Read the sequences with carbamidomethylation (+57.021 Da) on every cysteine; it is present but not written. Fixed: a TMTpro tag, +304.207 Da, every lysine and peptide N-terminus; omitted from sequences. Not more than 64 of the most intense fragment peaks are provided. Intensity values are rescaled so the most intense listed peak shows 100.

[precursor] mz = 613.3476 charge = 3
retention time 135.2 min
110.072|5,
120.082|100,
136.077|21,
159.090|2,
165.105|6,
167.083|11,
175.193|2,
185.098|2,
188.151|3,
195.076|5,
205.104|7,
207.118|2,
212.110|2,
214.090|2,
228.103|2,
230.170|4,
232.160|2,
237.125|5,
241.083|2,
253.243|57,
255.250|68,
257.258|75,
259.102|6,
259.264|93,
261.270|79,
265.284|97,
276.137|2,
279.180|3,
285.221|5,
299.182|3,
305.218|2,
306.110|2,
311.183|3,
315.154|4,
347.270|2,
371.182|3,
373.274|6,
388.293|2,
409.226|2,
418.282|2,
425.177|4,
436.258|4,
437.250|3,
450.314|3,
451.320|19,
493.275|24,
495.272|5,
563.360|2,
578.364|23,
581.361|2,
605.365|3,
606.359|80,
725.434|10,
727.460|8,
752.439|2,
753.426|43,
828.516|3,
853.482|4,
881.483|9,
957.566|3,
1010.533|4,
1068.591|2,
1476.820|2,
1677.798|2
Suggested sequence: MGIFQETLYK - confident
Modifications: only the fixed ones
Formula: C73[13C]14H138N14[15N]4O22S
Mass error: -5.2 ppm
Intensity explained: 37%
Backbone bonds with an ion: 8 of 9
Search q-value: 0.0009
From protein: Solute carrier family 35 member B4 (slc25B4, D6CJI1)
Taxon: Cricetulus griseus
Observed mass: 1837.021 Da
Order taken from the database: L8-Y9
Matched peaks: immonium F (120.082) | b3 (606.359) | b4 (753.426) | b2 (493.275) | a3 (578.364) | immonium Y (136.077) | y1 (451.320) | a4 (725.434) | b5 (881.483) | y3 (727.460) | b1 (436.258) | b6 (1010.533) | y4 (828.516) | y2-NH3++ (299.182) | y5 (957.566) | y6-NH3 (1068.591)

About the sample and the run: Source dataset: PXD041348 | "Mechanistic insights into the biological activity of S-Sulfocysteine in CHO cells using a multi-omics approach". The sample comes from Cricetulus griseus. The sample: run type: fraction series; strain: CHO-K1 GS; material: cells; extract: tryptic peptides, high pH reversed-phase fraction; fraction: fraction 4. Protease: trypsin. Instrument: timsTOF Pro.